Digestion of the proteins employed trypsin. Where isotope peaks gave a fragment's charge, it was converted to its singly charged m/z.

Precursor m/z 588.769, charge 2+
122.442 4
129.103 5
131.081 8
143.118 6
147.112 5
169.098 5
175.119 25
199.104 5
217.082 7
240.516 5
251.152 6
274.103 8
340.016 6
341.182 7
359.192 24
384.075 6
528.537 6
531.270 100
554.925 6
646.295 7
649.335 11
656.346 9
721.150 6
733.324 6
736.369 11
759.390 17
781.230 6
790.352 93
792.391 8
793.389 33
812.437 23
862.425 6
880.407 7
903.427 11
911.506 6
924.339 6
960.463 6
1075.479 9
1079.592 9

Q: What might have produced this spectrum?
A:
1) TN[Deamidated]GLGSDPMQR	very strong, 99%

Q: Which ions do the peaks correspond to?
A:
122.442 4 ?
129.103 5 ?
131.081 8 ?
143.118 6 ?
147.112 5 ?
169.098 5 ?
175.119 25 y(1)+
199.104 5 ?
217.082 7 b(2)+
240.516 5 ?
251.152 6 ?
274.103 8 b(3)+
340.016 6 ?
341.182 7 ?
359.192 24 ?
384.075 6 ?
528.537 6 ?
531.270 100 y(4)+
554.925 6 ?
646.295 7 y(5)+
649.335 11 ?
656.346 9 ?
721.150 6 ?
733.324 6 y(6)+
736.369 11 ?
759.390 17 ?
781.230 6 ?
790.352 93 y(7)+
792.391 8 ?
793.389 33 ?
812.437 23 ?
862.425 6 ?
880.407 7 ?
903.427 11 y(8)+
911.506 6 ?
924.339 6 ?
960.463 6 y(9)+
1075.479 9 y(10)+
1079.592 9 ?

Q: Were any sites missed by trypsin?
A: None.

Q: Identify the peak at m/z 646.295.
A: At m/z 646.295 the ion is y(5)+, which denotes the last 5 residues (DPMQR), charge 1+.